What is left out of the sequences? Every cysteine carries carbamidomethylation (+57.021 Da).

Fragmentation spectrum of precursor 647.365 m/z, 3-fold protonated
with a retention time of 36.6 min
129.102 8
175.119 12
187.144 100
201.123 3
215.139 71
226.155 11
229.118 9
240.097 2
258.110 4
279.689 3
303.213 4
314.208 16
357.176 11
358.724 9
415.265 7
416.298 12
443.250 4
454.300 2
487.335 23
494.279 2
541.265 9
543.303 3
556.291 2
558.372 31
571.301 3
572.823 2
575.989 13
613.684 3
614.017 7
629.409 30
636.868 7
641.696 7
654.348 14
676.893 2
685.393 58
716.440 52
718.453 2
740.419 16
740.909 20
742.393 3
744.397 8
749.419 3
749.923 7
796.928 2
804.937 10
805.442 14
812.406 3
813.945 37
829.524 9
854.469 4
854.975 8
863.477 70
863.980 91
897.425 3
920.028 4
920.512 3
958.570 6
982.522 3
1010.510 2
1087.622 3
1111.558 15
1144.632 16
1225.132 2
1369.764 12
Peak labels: 175.119 is y1 +R, 303.213 is y2 +K, 416.298 is y3 +I, 487.335 is y4 +A, 558.372 is y5 +A, 279.689 is y5++, 629.409 is y6 +A, 716.440 is y7 +S, 358.724 is y7++, 829.524 is y8 +L, 415.265 is y8++, 958.570 is y9 +E, 1087.622 is y10 +E, 1144.632 is y11 +G, 572.823 is y11++, 636.868 is y12++ +K, 1369.764 is y13 +P, 685.393 is y13++, 749.419 is y14++ +Q, 813.945 is y15++ +E, 863.477 is y16++ +V, 575.989 is y16+++, 920.028 is y17++ +L, 613.684 is y17+++, 215.139 is b2 +TL, 314.208 is b3 +V, 443.250 is b4 +E, 982.522 is b9, 1111.558 is b10 +E, 556.291 is b10++, 740.419 is y14-H2O++, 740.909 is y14-NH3++, 804.937 is y15-H2O++, 854.469 is y16-H2O++, 854.975 is y16-NH3++, 187.144 is a2, 641.696 is p-NH3+++, 201.123 is internal LS, 226.155 is internal PK, 229.118 is internal VE, 240.097 is internal EQ-H2O, 258.110 is internal EQ, 357.176 is internal VEQ, 541.265 is internal PKGEE, 654.348 is internal PKGEEL, 805.442 is y15-H2O++ 13C, 863.980 is y16++ 13C
Peptide matches:
* TLVEQPKGEELSAAAIKR [99%]
Modified residues: none | Calculated mass: 1939.0738 Da | Matched intensity: 93% | Source protein: Low density lipoprotein receptor adapter protein 1 (LDLRAP1, Q5SW96) | Taxon: Homo sapiens

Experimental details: Species sampled: Homo sapiens. These are HCD spectra.